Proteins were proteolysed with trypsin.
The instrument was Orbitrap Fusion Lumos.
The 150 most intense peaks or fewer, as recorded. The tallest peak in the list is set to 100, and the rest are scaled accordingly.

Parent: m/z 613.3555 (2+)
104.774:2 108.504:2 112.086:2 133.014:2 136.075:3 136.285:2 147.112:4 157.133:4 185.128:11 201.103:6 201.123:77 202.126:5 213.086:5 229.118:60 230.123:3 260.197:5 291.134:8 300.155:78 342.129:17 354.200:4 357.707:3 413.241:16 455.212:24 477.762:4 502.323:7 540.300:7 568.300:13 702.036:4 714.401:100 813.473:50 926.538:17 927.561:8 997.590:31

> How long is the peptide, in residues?
A total of 11 residues.

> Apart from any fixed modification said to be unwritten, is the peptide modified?
No, none.

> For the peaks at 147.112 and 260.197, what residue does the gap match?
With a residue mass of 113.084, leucine or isoleucine (L/I) matches the gap of 113.085.

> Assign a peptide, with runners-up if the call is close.
#1 DLALVPDELLK - confident, 99%

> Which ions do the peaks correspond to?
147.112 is y1 +K, 260.197 is y2 +L, 502.323 is y4 +EL, 714.401 is y6 +PD, 357.707 is y6²⁺, 813.473 is y7 +V, 997.590 is y9 +AL, 229.118 is b2 +DL, 300.155 is b3 +A, 413.241 is b4 +L, 201.123 is a2, 157.133 is LA-CO internal, 185.128 is LA internal, 213.086 is PD internal, 342.129 is PDE internal, 455.212 is PDEL internal, 568.300 is PDELL internal, 202.126 is a2+i, 230.123 is b2+i

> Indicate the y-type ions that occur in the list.
y1, y2, y4, y6, y7 and y9.

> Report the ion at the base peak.
m/z 714.401 is due to y6, that is, the last 6 residues (PDELLK), charge 1+.